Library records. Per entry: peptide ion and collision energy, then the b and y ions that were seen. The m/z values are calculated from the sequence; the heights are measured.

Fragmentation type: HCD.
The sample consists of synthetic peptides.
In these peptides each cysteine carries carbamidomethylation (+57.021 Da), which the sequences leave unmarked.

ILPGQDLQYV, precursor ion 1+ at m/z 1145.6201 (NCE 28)
624.335 5 b6
737.419 8 b7
865.478 7 b8
919.452 100 y8
1028.541 11 b9
1032.536 4 y9

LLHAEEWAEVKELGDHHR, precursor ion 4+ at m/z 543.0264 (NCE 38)
156.593 6 y2(2+)
175.119 91 y1
225.122 56 y3(2+)
227.175 8 b2
282.635 4 y4(2+)
311.146 6 y5(2+)
312.178 58 y2
364.234 50 b3
367.688 10 y6(2+)
432.210 16 y7(2+)
435.271 14 b4
440.222 10 b7(2+)
449.237 100 y3
496.257 63 y8(2+)
545.791 28 y9(2+)
564.314 19 b5
610.313 19 y10(2+)
621.285 78 y5
645.831 32 y11(2+)
693.357 37 b6
718.364 6 b12(2+)
734.369 76 y6
738.871 11 y12(2+)
803.392 16 y13(2+)
863.412 78 y7
879.436 14 b7
903.432 4 y15(2+)
950.473 8 b8
991.507 38 y8
1079.516 7 b9
1090.575 8 y9

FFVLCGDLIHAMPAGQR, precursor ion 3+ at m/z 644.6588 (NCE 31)
175.119 13 y1
295.144 100 b2
394.213 25 b3
431.236 3 y4
434.216 20 y8(2+)
490.758 7 y9(2+)
528.289 46 y5
547.300 5 y10(2+)
604.814 4 y11(2+)
633.325 23 y12(2+)
659.329 29 y6
713.340 71 y13(2+)
730.366 46 y7
769.882 70 y14(2+)
819.416 50 y15(2+)
867.425 67 y8
892.950 4 y16(2+)
980.509 15 y9
1093.594 4 y10
1265.642 6 y12
1425.673 2 y13

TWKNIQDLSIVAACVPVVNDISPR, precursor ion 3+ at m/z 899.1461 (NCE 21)
272.172 4 y2
359.204 4 y3
498.777 22 y9(2+)
587.315 3 y5
600.325 3 b10(2+)
649.859 7 b11(2+)
685.377 12 b12(2+)
701.358 6 y6
720.896 8 b13(2+)
800.426 7 y7
800.911 4 b14(2+)
805.440 8 y15(2+)
850.445 7 b15(2+)
898.972 100 b16(2+)
996.547 65 y9
1095.616 6 y10
1199.642 6 b10
1255.646 7 y11
1326.683 5 y12

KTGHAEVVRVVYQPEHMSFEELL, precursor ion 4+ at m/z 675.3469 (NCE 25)
132.102 22 y1
245.186 11 y2
374.229 1 y3
489.940 1 b13(3+)
610.992 2 b16(3+)
654.672 4 b17(3+)
670.378 4 b12(2+)
683.683 6 b18(3+)
723.378 2 b7
732.705 4 b19(3+)
734.407 3 b13(2+)
775.720 26 b20(3+)
818.734 100 b21(3+)
856.429 21 b22(3+)
915.984 2 b16(2+)
981.504 1 b17(2+)
1227.597 2 b21(2+)

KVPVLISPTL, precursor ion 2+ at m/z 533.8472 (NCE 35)
132.102 100 y1
228.171 31 b2
233.150 6 y2
330.202 41 y3
369.250 3 b7(2+)
417.234 31 y4
424.292 7 b4
537.376 9 b5
650.460 17 b6
737.492 16 b7
839.524 6 y8

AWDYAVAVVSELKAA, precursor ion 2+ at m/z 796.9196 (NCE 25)
161.092 60 y2
289.187 43 y3
373.151 21 b3
402.271 29 y4
607.251 32 b5
618.346 81 y6
706.320 53 b6
717.414 52 y7
752.396 36 b14(2+)
777.357 53 b7
816.483 57 y8
876.425 40 b8
887.520 100 y9
975.493 25 b9
986.588 64 y10

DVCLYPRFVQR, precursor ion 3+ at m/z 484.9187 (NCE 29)
175.119 4 y1
215.103 5 b2
303.178 1 y2
353.211 1 y5(2+)
375.133 2 b3
401.738 10 y6(2+)
402.246 4 y3
483.269 19 y7(2+)
539.811 29 y8(2+)
549.314 1 y4
619.827 100 y9(2+)
669.361 1 y10(2+)
802.468 1 y6

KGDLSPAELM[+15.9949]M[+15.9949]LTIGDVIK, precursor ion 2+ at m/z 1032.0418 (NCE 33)
147.113 50 y1
260.197 46 y2
301.151 42 b3
359.265 27 y3
414.235 32 b4
474.292 9 y4
501.267 100 b5
531.314 59 y5
644.398 21 y6
669.357 25 b7
710.347 8 b13(2+)
745.445 27 y7
798.399 22 b8
825.428 7 y15(2+)
858.529 8 y8
911.483 27 b9
1058.519 9 b10

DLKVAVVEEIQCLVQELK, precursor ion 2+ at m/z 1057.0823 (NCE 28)
147.113 6 y1
229.118 2 b2
260.197 12 y2
357.213 18 b3
389.239 11 y3
456.282 62 b4
517.298 30 y4
527.319 47 b5
616.366 17 y5
626.387 55 b6
692.861 2 b12(2+)
725.456 30 b7
729.451 9 y6
749.403 2 b13(2+)
854.498 12 b8
889.481 27 y7
927.487 6 b16(2+)
943.027 28 y16(2+)
983.541 15 b9
984.030 4 b17(2+)
999.569 25 y17(2+)
1017.540 29 y8
1096.625 14 b10
1130.624 29 y9
1224.683 9 b11
1259.666 32 y10
1384.714 2 b12
1388.709 75 y11
1487.777 100 y12
1497.798 9 b13
1586.846 46 y13
1596.867 14 b14
1657.883 81 y14
1724.925 4 b15
1756.951 33 y15
1853.968 5 b16

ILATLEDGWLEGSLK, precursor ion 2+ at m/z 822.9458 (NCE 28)
147.113 6 y1
227.175 98 b2
260.197 7 y2
298.213 33 b3
347.229 5 y3
399.260 35 b4
404.250 29 y4
512.344 10 b5
533.293 26 y5
623.819 7 y11(2+)
641.387 4 b6
646.377 26 y6
674.343 7 y12(2+)
709.862 9 y13(2+)
756.414 6 b7
766.404 5 y14(2+)
813.435 2 b8
832.456 13 y7
889.478 45 y8
999.515 3 b9
1004.505 62 y9
1112.599 2 b10
1133.547 100 y10
1241.641 2 b11
1246.631 48 y11
1347.679 38 y12
1418.716 57 y13
1531.800 2 y14